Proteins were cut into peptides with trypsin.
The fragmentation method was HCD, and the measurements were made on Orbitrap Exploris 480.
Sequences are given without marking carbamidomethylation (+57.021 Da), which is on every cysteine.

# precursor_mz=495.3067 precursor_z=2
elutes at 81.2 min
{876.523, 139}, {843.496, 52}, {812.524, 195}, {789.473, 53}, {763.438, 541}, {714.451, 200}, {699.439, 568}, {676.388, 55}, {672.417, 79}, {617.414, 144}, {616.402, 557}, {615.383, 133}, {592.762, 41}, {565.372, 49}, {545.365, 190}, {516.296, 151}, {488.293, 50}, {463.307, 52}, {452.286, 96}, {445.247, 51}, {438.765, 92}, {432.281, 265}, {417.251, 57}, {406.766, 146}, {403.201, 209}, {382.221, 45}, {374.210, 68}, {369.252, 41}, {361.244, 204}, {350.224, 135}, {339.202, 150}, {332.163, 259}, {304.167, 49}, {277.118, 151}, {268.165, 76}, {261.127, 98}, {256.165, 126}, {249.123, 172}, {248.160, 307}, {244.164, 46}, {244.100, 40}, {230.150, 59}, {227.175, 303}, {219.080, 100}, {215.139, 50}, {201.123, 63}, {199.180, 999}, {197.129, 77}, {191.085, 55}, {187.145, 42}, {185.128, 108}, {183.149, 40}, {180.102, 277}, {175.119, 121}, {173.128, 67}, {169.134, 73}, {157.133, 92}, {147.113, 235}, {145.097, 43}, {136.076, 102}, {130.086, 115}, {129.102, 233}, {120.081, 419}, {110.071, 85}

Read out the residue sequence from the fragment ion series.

A precursor at m/z 495.3067 with charge 2+ means a neutral mass of 988.599 Da.

y series (read from the C-terminus; start 19.018, water plus a proton):
y1 147.113: +128.095 = K
y2 248.160: +101.047 = T
y3 361.244: +113.084 = L/I
y4 432.281: +71.037 = A
y5 545.365: +113.084 = L/I
y6 616.402: +71.037 = A
y7 763.438: +147.036 = M(+15.99)
y8 876.523: +113.085 = L/I
Difference between MH+ and the last y ion: 113.08 = L/I

b ladder, starting at 1.007 for a proton, read from the N-terminus:
b2 227.175: +226.168 = a gap consistent with L/I + L/I
b3 374.210: +147.035 = M(+15.99)
b4 445.247: +71.037 = A
b? 843.496: +398.249 = residues left unassigned
Mass difference, last b ion to MH+ minus H2O: 128.10 = K

The sequence assigned to this spectrum is ILM[Oxidation]ALALTK, and its computed mass is 988.599 Da. The steps do not tell L from I, so the letters chosen there are not shown by the ladders.

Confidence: near certain
Peak labels:
| m/z | ion |
|---|---|
| 129.102 | y1-H2O |
| 130.086 | y1-NH3 |
| 147.113 | y1 |
| 157.133 | int. AL-CO |
| 185.128 | int. AL |
| 187.145 | int. LT-CO |
| 191.085 | int. M[Oxidation]A-CO |
| 197.129 | int. LT-H2O |
| 199.180 | a2 |
| 215.139 | int. LT |
| 219.080 | int. M[Oxidation]A |
| 227.175 | b2 |
| 230.150 | y2-H2O |
| 248.160 | y2 |
| 256.165 | int. ALA |
| 261.127 | int. LM[Oxidation] |
| 332.163 | int. LM[Oxidation]A |
| 350.224 | y7-CH4SO^2 |
| 361.244 | y3 |
| 369.252 | int. ALAL |
| 374.210 | b3 |
| 382.221 | y7^2 |
| 403.201 | int. M[Oxidation]ALA |
| 406.766 | y8-CH4SO^2 |
| 417.251 | a4 |
| 432.281 | y4 |
| 438.765 | y8^2 |
| 445.247 | b4 |
| 463.307 | precursor-CH4SO^2 |
| 545.365 | y5 |
| 565.372 | b6-CH4SO |
| 616.402 | y6 |
| 699.439 | y7-CH4SO |
| 763.438 | y7 |
| 812.524 | y8-CH4SO |
| 843.496 | b8 |
| 876.523 | y8 |